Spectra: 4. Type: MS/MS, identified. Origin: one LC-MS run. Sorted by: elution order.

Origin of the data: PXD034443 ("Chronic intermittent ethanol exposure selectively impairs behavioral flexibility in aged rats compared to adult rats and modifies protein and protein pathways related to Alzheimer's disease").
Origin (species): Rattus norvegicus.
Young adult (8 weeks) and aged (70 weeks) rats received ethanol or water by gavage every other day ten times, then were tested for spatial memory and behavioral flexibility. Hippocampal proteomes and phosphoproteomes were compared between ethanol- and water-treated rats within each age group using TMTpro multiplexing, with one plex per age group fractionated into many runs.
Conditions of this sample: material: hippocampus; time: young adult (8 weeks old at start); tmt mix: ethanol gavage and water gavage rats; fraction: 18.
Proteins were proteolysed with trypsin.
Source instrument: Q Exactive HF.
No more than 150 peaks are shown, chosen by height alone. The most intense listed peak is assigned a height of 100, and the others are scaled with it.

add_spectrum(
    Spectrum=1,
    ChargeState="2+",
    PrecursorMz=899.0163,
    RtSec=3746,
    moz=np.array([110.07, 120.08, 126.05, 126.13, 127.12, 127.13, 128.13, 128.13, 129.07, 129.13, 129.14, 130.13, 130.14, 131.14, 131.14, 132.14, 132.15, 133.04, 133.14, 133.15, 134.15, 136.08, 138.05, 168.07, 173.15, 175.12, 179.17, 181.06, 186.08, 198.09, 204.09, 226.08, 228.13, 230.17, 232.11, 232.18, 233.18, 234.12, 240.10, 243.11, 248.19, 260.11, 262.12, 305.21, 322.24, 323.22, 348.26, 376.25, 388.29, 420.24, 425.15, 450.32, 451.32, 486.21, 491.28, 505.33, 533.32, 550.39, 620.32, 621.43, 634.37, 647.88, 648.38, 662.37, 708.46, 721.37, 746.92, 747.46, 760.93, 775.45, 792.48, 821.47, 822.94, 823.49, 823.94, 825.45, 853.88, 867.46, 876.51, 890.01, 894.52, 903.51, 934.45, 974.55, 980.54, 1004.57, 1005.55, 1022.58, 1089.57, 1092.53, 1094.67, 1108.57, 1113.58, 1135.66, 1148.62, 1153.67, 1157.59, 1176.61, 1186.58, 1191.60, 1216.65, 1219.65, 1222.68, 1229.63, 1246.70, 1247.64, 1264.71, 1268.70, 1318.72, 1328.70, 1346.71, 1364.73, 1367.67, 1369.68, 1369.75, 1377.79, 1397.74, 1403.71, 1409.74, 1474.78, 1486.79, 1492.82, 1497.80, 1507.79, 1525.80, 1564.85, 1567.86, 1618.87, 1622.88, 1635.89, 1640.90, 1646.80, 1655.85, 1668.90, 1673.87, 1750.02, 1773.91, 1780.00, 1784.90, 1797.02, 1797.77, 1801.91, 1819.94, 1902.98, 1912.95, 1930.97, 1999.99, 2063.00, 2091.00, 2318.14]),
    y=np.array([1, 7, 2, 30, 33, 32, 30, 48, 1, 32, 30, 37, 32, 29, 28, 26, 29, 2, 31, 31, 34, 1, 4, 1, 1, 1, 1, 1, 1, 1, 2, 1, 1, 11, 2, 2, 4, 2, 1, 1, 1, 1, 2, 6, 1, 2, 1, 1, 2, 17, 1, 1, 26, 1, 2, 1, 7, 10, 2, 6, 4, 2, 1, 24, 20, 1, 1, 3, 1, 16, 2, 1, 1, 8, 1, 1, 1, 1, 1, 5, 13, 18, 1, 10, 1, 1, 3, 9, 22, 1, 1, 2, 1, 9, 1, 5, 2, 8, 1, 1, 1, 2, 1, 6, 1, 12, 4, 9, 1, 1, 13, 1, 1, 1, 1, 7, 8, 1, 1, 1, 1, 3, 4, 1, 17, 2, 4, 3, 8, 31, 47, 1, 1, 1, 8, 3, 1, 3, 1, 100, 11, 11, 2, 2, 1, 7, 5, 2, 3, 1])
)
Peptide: (tmtpro)-DLELQADSAVK(tmtpro)
ID confidence: 0.99
Close rivals: none
Error: +0.2 ppm; Bonds covered: 10 of 10; Organism: Rattus norvegicus; Order not shown by the fragments: none
Peak annotations: reporter ion at 126.13, reporter ion at 127.12, reporter ion at 127.13, reporter ion at 128.13, reporter ion at 128.13, reporter ion at 129.13, reporter ion at 129.14, reporter ion at 130.13, reporter ion at 130.14, reporter ion at 131.14, reporter ion at 131.14, reporter ion at 132.14, reporter ion at 132.15, reporter ion at 133.14, reporter ion at 133.15, reporter ion at 134.15, tag ion at 305.21, b1 at 420.24, y1 at 451.32, a2 at 505.33, b2 at 533.32, y2 at 550.39, y3 at 621.43, a3 at 634.37, b3 at 662.37, y4 at 708.46, a4 at 747.46, b4 at 775.45, y5 at 823.49, y6-H2O at 876.51, prec-H2O 2+ at 890.01, y6 at 894.52, b5 at 903.51, b6 at 974.55, y7-H2O at 1004.57, y7-NH3 at 1005.55, y7 at 1022.58, b7 at 1089.57, y8 at 1135.66, a8 at 1148.62, b8 at 1176.61, a9 at 1219.65, b9-H2O at 1229.63, y9-H2O at 1246.70, b9 at 1247.64, y9 at 1264.71, a10 at 1318.72, b10-H2O at 1328.70, b10 at 1346.71, y10 at 1377.79, prec at 1797.02

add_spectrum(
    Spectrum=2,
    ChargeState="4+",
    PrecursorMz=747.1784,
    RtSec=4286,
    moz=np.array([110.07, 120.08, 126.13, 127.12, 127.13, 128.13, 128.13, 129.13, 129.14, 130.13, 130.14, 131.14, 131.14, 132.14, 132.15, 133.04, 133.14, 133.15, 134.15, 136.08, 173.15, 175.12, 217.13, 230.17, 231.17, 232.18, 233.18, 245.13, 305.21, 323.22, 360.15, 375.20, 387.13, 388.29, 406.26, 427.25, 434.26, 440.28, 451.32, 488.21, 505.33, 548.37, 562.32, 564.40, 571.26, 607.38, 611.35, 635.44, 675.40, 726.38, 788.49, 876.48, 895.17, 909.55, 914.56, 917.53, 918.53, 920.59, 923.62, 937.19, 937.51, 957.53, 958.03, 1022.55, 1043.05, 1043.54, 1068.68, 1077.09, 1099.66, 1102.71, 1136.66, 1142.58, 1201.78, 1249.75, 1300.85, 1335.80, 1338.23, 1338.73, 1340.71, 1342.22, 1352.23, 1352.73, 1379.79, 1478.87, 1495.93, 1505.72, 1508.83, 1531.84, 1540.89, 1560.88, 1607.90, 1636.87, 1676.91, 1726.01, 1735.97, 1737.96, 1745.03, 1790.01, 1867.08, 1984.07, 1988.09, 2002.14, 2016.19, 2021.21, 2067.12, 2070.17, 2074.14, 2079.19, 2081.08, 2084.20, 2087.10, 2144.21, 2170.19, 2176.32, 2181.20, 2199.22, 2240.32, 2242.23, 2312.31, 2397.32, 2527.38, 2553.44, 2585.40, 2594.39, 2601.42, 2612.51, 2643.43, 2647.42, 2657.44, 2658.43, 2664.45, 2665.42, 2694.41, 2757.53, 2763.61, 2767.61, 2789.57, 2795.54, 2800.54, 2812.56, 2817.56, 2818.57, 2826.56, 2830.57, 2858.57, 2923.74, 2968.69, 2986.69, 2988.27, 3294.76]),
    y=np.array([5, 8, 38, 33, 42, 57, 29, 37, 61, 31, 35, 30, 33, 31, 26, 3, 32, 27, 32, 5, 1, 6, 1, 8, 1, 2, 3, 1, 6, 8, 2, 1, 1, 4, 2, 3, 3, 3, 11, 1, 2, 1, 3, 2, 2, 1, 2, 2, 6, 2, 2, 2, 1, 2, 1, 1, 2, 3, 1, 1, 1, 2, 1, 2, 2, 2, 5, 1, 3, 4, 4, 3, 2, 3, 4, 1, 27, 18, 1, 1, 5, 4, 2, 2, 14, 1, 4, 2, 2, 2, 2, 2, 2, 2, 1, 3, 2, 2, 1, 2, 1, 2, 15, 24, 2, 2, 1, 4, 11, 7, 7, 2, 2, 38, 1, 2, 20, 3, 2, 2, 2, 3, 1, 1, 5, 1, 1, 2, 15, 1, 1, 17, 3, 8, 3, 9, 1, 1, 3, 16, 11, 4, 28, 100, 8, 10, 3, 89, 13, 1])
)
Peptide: (tmtpro)-EQLLEK(tmtpro)EEEISELK(tmtpro)AER
ID confidence: 0.90
Close rivals: none
Error: -0.2 ppm; Bonds covered: 13 of 16; Organism: Rattus norvegicus; Order not shown by the fragments: S11-E12, L13-K14, A15-E16
Peak annotations: reporter ion at 126.13, reporter ion at 127.12, reporter ion at 127.13, reporter ion at 128.13, reporter ion at 128.13, reporter ion at 129.13, reporter ion at 129.14, reporter ion at 130.13, reporter ion at 130.14, reporter ion at 131.14, reporter ion at 131.14, reporter ion at 132.14, reporter ion at 132.15, reporter ion at 133.14, reporter ion at 133.15, reporter ion at 134.15, y1 at 175.12, tag ion at 305.21, y3 at 375.20, a1 at 406.26, b1 at 434.26, b2 at 562.32, b3 at 675.40, b4 at 788.49, b5 at 917.53, b5 isotope at 918.53, y5 at 920.59, y7 at 1136.66, y8 at 1249.75, b7 at 1478.87, b8 at 1607.90, y11 at 1636.87, y13-NH3 at 2181.20

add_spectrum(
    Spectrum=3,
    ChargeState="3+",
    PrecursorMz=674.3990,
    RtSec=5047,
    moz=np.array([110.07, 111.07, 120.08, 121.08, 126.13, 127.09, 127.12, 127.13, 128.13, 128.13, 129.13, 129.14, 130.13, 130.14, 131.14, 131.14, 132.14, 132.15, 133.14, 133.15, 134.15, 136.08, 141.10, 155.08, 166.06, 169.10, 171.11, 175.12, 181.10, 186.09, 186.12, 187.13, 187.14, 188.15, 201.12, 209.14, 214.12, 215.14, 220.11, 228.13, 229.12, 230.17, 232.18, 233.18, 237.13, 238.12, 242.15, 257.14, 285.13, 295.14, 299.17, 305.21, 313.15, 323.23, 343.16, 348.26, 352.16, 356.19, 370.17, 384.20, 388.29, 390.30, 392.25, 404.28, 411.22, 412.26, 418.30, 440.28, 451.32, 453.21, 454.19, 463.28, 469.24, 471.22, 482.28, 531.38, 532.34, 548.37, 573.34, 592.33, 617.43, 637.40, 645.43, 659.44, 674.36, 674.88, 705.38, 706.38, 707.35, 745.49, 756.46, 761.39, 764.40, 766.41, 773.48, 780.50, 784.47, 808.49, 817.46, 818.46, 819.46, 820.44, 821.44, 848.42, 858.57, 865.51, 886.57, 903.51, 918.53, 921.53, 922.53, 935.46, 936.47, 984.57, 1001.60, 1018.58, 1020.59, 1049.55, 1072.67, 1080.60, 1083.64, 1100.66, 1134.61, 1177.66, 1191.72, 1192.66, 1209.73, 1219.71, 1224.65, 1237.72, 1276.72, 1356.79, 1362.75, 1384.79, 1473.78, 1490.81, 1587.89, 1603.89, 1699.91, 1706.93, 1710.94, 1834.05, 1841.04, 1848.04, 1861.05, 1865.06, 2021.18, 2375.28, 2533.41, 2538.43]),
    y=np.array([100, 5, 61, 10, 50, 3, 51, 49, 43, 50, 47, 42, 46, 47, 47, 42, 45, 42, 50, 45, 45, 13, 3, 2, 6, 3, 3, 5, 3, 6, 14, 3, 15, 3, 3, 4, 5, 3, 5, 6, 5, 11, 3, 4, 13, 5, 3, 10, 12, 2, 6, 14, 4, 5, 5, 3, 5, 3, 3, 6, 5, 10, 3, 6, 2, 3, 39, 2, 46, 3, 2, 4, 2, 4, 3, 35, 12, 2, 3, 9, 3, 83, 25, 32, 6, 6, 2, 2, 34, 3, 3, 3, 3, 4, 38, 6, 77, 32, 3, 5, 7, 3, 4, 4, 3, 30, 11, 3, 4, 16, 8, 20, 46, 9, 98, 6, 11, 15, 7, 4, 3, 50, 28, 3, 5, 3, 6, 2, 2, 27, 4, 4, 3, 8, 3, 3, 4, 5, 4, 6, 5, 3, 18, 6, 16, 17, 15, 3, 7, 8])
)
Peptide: (tmtpro)-IIQNLDVHFWK(tmtpro)
ID confidence: 0.99
Close rivals: none
Error: -0.2 ppm; Bonds covered: 10 of 10; Organism: Rattus norvegicus; Order not shown by the fragments: none
Peak annotations: imm H at 110.07, imm H isotope at 111.07, imm F at 120.08, imm F isotope at 121.08, reporter ion at 126.13, reporter ion at 127.12, reporter ion at 127.13, reporter ion at 128.13, reporter ion at 128.13, reporter ion at 129.13, reporter ion at 129.14, reporter ion at 130.13, reporter ion at 130.14, reporter ion at 131.14, reporter ion at 131.14, reporter ion at 132.14, reporter ion at 132.15, reporter ion at 133.14, reporter ion at 133.15, reporter ion at 134.15, int LD-CO at 201.12, int VH-CO at 209.14, int NL at 228.13, int LD at 229.12, int VH at 237.13, int IQ at 242.15, int HF-CO at 257.14, int HF at 285.13, tag ion at 305.21, int NLD at 343.16, int DVH at 352.16, int IQN at 356.19, int VHF at 384.20, a1 at 390.30, b1 at 418.30, y1 at 451.32, int HFW at 471.22, b2 at 531.38, y2 at 637.40, b3 at 659.44, a4 at 745.49, b4-NH3 at 756.46, b4 at 773.48, y3 at 784.47, a5 at 858.57, b5 at 886.57, y4-H2O at 903.51, y4 at 921.53, y4 isotope at 922.53, b6-NH3 at 984.57, b6 at 1001.60, y5 at 1020.59, a7 at 1072.67, b7-NH3 at 1083.64, b7 at 1100.66, a8 at 1209.73, b8-H2O at 1219.71, b8 at 1237.72, a9 at 1356.79, y8 at 1362.75, b9 at 1384.79, y9-NH3 at 1473.78, y9 at 1490.81, y10 at 1603.89, prec at 2021.18

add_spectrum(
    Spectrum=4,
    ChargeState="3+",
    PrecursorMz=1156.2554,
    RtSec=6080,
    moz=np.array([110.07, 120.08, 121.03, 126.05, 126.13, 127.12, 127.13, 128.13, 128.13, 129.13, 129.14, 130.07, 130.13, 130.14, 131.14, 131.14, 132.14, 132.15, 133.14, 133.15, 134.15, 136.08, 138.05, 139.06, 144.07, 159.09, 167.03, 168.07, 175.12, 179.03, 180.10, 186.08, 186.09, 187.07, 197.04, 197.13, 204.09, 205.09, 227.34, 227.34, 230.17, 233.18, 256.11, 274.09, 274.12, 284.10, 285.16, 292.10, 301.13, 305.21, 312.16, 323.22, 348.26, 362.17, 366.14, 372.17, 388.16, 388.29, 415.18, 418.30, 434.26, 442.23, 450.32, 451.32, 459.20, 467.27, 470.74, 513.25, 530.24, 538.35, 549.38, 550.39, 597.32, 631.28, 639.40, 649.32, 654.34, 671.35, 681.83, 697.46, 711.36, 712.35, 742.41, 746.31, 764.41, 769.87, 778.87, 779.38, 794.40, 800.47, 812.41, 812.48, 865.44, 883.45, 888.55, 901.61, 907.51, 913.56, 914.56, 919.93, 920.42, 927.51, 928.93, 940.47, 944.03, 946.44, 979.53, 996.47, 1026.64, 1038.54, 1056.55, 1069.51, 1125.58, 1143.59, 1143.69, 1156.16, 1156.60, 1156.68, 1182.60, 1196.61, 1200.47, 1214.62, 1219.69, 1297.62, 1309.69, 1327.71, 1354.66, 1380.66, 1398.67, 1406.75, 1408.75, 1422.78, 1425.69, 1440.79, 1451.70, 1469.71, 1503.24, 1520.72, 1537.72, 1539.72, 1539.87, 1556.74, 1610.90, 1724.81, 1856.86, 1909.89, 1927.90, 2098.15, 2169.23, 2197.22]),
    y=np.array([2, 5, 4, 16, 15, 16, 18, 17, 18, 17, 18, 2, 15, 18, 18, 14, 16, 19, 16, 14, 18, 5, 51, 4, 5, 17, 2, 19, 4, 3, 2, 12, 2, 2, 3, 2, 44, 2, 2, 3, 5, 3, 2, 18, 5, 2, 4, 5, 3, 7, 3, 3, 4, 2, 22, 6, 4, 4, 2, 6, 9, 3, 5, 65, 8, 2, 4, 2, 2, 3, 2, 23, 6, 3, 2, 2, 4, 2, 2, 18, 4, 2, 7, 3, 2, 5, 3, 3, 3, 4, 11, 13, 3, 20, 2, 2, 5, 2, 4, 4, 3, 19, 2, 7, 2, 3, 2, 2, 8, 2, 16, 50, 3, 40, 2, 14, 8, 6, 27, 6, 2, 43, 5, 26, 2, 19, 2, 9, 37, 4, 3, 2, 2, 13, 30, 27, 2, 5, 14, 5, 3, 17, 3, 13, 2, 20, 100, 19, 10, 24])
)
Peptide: (tmtpro)-EYGGTAGELDTASWNAVLLASEDDFVK(tmtpro)
ID confidence: 0.99
Close rivals: none
Error: +0.2 ppm; Bonds covered: 25 of 26; Organism: Rattus norvegicus; Order not shown by the fragments: W14-N15
Peak annotations: imm F at 120.08, reporter ion at 126.13, reporter ion at 127.12, reporter ion at 127.13, reporter ion at 128.13, reporter ion at 128.13, reporter ion at 129.13, reporter ion at 129.14, reporter ion at 130.13, reporter ion at 130.14, reporter ion at 131.14, reporter ion at 131.14, reporter ion at 132.14, reporter ion at 132.15, reporter ion at 133.14, reporter ion at 133.15, reporter ion at 134.15, imm Y at 136.08, imm W at 159.09, int NA at 186.09, int GE at 187.07, int SW-H2O at 256.11, int SW at 274.12, int NAV at 285.16, int WN at 301.13, tag ion at 305.21, int DFV at 362.17, int WNA at 372.17, int SWN at 388.16, int GELD at 415.18, b1 at 434.26, y1 at 451.32, int ASWN at 459.20, y2 at 550.39, b2 at 597.32, b3 at 654.34, y3 at 697.46, b4 at 711.36, b5-H2O at 794.40, b5 at 812.41, y4 at 812.48, b6-H2O at 865.44, b6 at 883.45, y5 at 927.51, b7 at 940.47, y6-H2O at 1038.54, y6 at 1056.55, b8 at 1069.51, y7-H2O at 1125.58, y7 at 1143.59, b9 at 1182.60, y8-H2O at 1196.61, y8 at 1214.62, b10 at 1297.62, y9-H2O at 1309.69, y9 at 1327.71, b11-H2O at 1380.66, b11 at 1398.67, y10-H2O at 1422.78, y10 at 1440.79, b12-H2O at 1451.70, b12 at 1469.71, y11 at 1539.87, b13 at 1556.74, y12 at 1610.90, b14-H2O at 1724.81, b15 at 1856.86, b16-H2O at 1909.89, b16 at 1927.90